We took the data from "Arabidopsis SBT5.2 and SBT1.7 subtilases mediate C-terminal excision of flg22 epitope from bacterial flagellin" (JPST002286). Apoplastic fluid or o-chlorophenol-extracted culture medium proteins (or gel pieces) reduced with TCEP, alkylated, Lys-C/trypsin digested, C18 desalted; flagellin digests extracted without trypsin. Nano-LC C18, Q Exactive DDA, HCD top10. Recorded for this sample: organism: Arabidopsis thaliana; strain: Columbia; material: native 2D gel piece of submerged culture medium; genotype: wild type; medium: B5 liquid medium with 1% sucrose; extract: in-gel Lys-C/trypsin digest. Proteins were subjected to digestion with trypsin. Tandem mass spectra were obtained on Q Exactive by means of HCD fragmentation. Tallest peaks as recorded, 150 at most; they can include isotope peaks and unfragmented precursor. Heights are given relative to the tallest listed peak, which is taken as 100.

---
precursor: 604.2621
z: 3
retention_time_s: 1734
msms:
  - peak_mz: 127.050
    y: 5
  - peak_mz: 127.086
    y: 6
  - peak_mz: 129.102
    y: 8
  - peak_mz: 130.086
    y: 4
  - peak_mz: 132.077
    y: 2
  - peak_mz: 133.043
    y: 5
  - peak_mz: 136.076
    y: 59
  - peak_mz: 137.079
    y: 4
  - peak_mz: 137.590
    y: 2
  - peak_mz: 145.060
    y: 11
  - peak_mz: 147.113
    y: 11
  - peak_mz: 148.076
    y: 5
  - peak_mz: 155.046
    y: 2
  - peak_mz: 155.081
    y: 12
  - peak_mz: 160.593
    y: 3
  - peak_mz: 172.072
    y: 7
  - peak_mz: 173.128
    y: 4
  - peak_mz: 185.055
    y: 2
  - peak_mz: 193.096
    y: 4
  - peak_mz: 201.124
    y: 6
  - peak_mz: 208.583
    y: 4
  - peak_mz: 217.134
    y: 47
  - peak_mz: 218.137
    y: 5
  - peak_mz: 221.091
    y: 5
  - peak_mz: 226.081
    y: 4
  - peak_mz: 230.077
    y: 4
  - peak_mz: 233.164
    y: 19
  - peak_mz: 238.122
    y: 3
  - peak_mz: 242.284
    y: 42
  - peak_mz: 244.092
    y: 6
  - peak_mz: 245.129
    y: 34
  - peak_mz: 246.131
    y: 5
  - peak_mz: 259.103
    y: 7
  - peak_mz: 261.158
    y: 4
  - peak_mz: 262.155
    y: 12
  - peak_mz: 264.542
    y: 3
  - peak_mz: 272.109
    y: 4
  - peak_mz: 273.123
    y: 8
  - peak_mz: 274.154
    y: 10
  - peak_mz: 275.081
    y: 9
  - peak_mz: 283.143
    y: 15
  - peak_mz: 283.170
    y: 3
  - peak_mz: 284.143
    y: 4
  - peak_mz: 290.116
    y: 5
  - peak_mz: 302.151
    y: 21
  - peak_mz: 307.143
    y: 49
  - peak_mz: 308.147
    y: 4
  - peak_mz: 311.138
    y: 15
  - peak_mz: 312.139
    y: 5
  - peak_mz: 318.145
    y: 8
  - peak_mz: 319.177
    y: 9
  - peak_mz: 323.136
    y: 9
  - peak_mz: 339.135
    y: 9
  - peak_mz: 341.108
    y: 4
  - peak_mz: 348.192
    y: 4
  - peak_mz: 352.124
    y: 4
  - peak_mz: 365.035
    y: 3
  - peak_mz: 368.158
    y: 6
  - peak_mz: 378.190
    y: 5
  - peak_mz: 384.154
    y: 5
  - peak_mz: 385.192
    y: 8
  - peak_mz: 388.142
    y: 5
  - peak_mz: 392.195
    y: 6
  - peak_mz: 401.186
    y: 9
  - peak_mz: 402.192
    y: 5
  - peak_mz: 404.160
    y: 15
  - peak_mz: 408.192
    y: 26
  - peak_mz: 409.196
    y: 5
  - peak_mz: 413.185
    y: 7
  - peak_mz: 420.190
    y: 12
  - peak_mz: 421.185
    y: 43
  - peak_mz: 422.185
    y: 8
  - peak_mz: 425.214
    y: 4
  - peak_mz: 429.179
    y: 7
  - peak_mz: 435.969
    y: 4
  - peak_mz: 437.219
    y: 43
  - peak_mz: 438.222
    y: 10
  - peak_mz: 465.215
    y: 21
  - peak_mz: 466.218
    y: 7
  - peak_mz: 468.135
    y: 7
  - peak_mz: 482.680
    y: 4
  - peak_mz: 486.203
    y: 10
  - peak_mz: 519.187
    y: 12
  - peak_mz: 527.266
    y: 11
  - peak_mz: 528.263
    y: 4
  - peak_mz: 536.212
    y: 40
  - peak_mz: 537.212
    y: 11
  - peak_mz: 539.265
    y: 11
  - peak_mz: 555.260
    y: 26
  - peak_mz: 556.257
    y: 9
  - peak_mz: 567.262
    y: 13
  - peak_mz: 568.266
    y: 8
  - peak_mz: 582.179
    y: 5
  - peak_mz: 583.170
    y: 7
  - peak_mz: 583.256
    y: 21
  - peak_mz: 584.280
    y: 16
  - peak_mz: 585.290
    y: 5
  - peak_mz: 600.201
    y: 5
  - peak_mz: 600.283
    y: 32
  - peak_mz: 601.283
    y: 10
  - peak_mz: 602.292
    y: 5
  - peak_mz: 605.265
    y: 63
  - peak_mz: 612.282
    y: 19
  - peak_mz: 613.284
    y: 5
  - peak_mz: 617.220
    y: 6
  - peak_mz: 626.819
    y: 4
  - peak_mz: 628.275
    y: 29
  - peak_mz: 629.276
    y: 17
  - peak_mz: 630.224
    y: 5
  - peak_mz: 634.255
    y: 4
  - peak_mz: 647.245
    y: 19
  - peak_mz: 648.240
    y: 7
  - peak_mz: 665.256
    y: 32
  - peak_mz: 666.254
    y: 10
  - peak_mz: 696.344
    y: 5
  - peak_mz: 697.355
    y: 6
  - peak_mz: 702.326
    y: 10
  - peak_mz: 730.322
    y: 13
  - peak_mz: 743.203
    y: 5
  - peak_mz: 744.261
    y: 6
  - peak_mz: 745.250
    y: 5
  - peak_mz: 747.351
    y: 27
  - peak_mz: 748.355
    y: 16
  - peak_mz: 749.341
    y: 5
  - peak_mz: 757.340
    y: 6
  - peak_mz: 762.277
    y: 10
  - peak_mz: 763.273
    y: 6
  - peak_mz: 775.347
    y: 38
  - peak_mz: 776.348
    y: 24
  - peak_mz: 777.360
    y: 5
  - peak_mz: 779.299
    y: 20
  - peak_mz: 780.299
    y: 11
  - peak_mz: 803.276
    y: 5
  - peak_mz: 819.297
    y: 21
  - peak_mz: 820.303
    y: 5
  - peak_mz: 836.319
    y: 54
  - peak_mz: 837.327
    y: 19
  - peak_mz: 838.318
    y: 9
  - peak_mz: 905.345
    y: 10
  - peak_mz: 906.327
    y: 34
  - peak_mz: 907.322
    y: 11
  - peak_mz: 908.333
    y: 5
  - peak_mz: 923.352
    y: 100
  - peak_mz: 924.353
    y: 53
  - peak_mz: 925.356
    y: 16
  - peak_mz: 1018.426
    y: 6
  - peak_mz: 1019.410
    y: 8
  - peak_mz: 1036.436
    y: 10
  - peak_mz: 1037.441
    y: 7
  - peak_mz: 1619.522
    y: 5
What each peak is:
* 147.113 = y1 +K
* 307.143 = y2 +C(+57.02)
* 421.185 = y3 +N
* 536.212 = y4 +D
* 665.256 = y5 +E
* 779.299 = y6 +N
* 836.319 = y7 +G
* 923.352 = y8 +S
* 1036.436 = y9 +I
* 221.091 = b2 +YG
* 318.145 = b3 +P
* 465.215 = b4 +F
* 628.275 = b5 +Y
* 775.347 = b6 +F
* 129.102 = y1-H2O
* 130.086 = y1-NH3
* 290.116 = y2-NH3
* 404.160 = y3-NH3
* 519.187 = y4-NH3
* 647.245 = y5-H2O
* 762.277 = y6-NH3
* 819.297 = y7-NH3
* 905.345 = y8-H2O
* 906.327 = y8-NH3
* 1018.426 = y9-H2O
* 1019.410 = y9-NH3
* 583.256 = y10-H2O++
* 757.340 = b6-H2O
* 193.096 = a2
* 437.219 = a4
* 600.283 = a5
* 747.351 = a6
* 127.050 = internal-SG-H2O
* 127.086 = internal-GP-CO
* 145.060 = internal-SG
* 155.081 = internal-GP
* 172.072 = internal-GN
* 173.128 = internal-IS-CO
* 201.124 = internal-IS
* 217.134 = internal-PF-CO
* 226.081 = internal-NE-H2O
* 230.077 = internal-DN
* 233.164 = internal-FI-CO
* 244.092 = internal-NE
* 245.129 = internal-PF
* 259.103 = internal-SGN
* 261.158 = internal-FI
* 275.081 = internal-NC(+57.02)
* 283.143 = internal-FY-CO
* 302.151 = internal-GPF
* 311.138 = internal-FY
* 348.192 = internal-FIS
* 408.192 = internal-PFY
* 555.260 = internal-PFYF
* 133.043 = imm C(cam)
* 136.076 = imm Y
* 137.079 = imm Y isotope
* 218.137 = internal-PF-CO isotope
* 246.131 = internal-PF isotope
* 308.147 = y2 isotope
* 312.139 = internal-FY isotope
* 409.196 = internal-PFY isotope
* 422.185 = y3 isotope
* 438.222 = a4 isotope
* 466.218 = b4 isotope
* 537.212 = y4 isotope
* 601.283 = a5 isotope
* 602.292 = a5 2nd isotope
* 629.276 = b5 isotope
* 666.254 = y5 isotope
* 748.355 = a6 isotope
* 763.273 = y6-NH3 isotope
* 776.348 = b6 isotope
* 780.299 = y6 isotope
* 820.303 = y7-NH3 isotope
* 837.327 = y7 isotope
* 924.353 = y8 isotope
* 925.356 = y8 2nd isotope
* 1037.441 = y9 isotope
Plausible peptides: {"YGPFYFISGNEDNC(+57.02)K": "99%"}
Molecular formula: C82H111N19O26S
Calculated monoisotopic mass: 1809.7668 Da
Precursor error: -1.3 ppm
Matched intensity: 71%
Backbone bonds with an ion: 13 of 14
Precursor neutral mass: 1809.764 Da